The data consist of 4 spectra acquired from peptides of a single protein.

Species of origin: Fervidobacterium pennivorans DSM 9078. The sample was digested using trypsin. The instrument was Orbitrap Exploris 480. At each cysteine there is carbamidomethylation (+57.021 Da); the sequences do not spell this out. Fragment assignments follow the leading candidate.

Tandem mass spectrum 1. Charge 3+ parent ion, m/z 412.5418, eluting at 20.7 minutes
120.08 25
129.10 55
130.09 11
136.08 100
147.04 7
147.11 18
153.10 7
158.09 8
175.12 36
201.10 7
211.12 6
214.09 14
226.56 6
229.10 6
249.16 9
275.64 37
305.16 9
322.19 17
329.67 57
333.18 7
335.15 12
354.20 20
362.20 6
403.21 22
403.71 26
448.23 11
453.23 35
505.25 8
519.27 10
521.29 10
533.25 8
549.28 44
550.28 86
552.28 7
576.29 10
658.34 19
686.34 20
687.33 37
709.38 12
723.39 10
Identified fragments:
- 175.12: y1 +R
- 322.19: y2 +F
- 453.23: y3 +M
- 550.28: y4 +P
- 275.64: y4²⁺
- 549.28: b5
- 686.34: b6 +H
- 158.09: y1-NH3
- 305.16: y2-NH3
- 533.25: y4-NH3
- 211.12: b2-NH3
- 521.29: a5
- 658.34: a6
- 201.10: int(PM-CO)
- 229.10: int(PM)
- 120.08: imm. F
- 136.08: imm. Y
Call: ARYTGHPMFR
Reliability: secure

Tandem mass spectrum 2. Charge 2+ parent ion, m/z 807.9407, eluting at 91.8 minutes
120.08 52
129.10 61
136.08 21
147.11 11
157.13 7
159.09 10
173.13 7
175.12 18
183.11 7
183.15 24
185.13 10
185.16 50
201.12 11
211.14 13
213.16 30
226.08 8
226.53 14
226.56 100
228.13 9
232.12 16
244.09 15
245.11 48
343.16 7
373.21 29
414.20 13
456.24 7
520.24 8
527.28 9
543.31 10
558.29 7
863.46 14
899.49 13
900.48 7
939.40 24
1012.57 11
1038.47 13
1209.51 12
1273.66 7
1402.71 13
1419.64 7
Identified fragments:
- 245.11: y2 +PE
- 373.21: y3 +K
- 543.31: y5 +GI
- 899.49: y8 +NEI
- 1012.57: y9 +L
- 1273.66: y11 +NF
- 1402.71: y12 +E
- 213.16: b2 +IV
- 456.24: b4 +EN
- 185.16: a2
- 343.16: int(VEN)
- 120.08: imm. F
Call: IVENFLNEIGIKPE
Reliability: secure

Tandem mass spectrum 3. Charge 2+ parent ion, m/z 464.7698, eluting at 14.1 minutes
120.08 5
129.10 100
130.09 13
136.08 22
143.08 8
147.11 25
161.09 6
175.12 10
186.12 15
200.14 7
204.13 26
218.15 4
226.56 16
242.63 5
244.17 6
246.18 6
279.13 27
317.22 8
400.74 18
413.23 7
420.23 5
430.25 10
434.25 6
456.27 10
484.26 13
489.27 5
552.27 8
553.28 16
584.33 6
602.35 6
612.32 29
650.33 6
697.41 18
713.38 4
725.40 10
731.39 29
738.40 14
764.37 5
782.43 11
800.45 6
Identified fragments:
- 147.11: y1 +K
- 204.13: y2 +G
- 317.22: y3 +L
- 413.23: b4
- 484.26: b5 +A
- 242.63: b5²⁺
- 612.32: b6 +Q
- 725.40: b7 +L
- 782.43: b8 +G
- 129.10: y1-H2O
- 130.09: y1-NH3
- 186.12: y2-H2O
- 456.27: a5
- 584.33: a6
- 697.41: a7
Call: RNAAAQLGK
Reliability: secure

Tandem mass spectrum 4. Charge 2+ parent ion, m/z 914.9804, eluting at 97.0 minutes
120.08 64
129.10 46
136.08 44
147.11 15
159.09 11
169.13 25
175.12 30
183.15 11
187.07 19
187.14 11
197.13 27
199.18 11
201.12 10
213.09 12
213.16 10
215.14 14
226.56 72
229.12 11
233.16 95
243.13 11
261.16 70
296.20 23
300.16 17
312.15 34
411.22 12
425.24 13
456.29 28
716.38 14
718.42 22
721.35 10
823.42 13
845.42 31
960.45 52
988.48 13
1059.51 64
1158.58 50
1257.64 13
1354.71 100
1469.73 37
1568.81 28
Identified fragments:
- 175.12: y1 +R
- 456.29: y4 +PLA
- 716.38: y6 +ME
- 845.42: y7 +E
- 960.45: y8 +D
- 1059.51: y9 +V
- 1158.58: y10 +V
- 1257.64: y11 +V
- 1354.71: y12 +P
- 1469.73: y13 +D
- 1568.81: y14 +V
- 261.16: b2 +FI
- 233.16: a2
- 169.13: int(PV-CO)
- 197.13: int(PV)
- 213.09: int(DP)
- 213.16: int(IV)
- 296.20: int(PVV)
- 312.15: int(VDP)
- 411.22: int(VDPV)
- 425.24: int(IVDP)
- 120.08: imm. F
Call: FIVDPVVVDEMEPLAR
Reliability: secure

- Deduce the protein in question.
  Probable butyrate kinase (buk, H9UAE4).

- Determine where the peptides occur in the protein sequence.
  IVENFLNEIGIKPE (52-65), FIVDPVVVDEMEPLAR (124-139), ARYTGHPMFR (138-147), RNAAAQLGK (162-170).

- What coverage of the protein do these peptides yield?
  The coverage comes to 47 of 361 residues, or 13%.